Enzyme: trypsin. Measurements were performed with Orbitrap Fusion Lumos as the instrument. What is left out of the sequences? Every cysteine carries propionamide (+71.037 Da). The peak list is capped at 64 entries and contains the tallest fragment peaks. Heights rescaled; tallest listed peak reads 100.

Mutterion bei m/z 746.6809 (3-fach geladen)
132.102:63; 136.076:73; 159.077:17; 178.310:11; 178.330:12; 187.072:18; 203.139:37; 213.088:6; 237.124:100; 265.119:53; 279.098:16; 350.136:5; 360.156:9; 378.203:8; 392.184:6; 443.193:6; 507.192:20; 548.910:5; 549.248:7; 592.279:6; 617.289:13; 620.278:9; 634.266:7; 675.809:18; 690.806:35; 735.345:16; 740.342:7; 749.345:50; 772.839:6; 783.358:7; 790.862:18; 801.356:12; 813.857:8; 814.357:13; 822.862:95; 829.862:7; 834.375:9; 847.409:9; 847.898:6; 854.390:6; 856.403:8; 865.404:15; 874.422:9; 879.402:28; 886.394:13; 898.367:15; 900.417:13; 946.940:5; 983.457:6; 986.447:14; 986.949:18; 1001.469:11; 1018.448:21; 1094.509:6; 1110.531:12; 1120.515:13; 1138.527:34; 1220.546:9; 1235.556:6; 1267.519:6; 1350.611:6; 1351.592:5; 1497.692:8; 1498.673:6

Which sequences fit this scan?
TYLNGDHVTHPDFM(+15.99)LYDAL (firm, 99%)

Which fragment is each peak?
132.10 is y1, 203.14 is y2, 265.12 is b2, 378.20 is b3, 801.36 is b7, 900.42 is b8, 1001.47 is b9, 1138.53 is b10, 1350.61 is b12, 675.81 is b12^2, 1497.69 is b13, 749.35 is b13^2, 822.86 is b14^2, 879.40 is b15^2, 1018.45 is b17^2, 983.46 is b9-H2O, 1120.52 is b10-H2O, 740.34 is b13-H2O^2, 813.86 is b14-H2O^2, 814.36 is b14-NH3^2, 237.12 is a2, 1110.53 is a10, 159.08 is internal DA-CO, 187.07 is internal DA, 213.09 is internal PD, 279.10 is internal YD, 350.14 is internal YDA, 360.16 is internal PDF, 392.18 is internal LYD, 507.19 is internal PDFM(+15.99), 620.28 is internal PDFM(+15.99)L, 136.08 is Y immonium

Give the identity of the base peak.
At m/z 237.124 the ion is a2, which denotes the first 2 residues (TY), charge 1+, minus CO.

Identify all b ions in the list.
b2, b3, b7, b8, b9, b10, b12, b13, b14, b15 and b17.

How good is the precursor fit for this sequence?
theoretical_mz=746.6772; error=+4.9 ppm.

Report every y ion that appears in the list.
y1 and y2.